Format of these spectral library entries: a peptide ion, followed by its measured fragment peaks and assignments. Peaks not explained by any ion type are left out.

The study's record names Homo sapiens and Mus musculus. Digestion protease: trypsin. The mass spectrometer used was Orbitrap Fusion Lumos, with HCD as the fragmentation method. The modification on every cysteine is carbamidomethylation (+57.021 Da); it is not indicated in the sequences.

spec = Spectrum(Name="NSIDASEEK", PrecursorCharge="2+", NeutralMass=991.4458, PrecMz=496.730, mz=[147.113, 173.128, 174.087, 183.113, 184.072, 199.071, 201.123, 202.082, 217.082, 258.145, 274.102, 276.156, 297.156, 298.140, 315.166, 316.151, 346.124, 387.189, 403.146, 405.198, 413.167, 430.192, 484.203, 487.727, 488.217, 492.230, 545.255, 563.267, 660.284, 661.271, 678.294, 791.378, 860.401, 878.409], y=[9, 9, 25, 2, 5, 1, 3, 23, 2, 8, 2, 14, 12, 5, 10, 2, 2, 4, 2, 3, 2, 2, 1, 4, 2, 13, 1, 25, 6, 2, 100, 52, 1, 16], label=["y1", "internal SI-CO", "a2", "internal SI-H2O", "b2-H2O", "internal SE-H2O", "internal SI", "b2", "internal SE", "y2-H2O", "internal DAS", "y2", "b3-H2O", "b3-NH3", "b3", "internal SID", "internal SEE", "y3-H2O", "internal DASE", "y3", "b4-NH3", "b4", "b5-NH3", "precursor-H2O++", "precursor-NH3++", "y4", "y5-H2O", "y5", "y6-H2O", "y6-NH3", "y6", "y7", "y8-H2O", "y8"])
Confidence in the match: very strong, 99%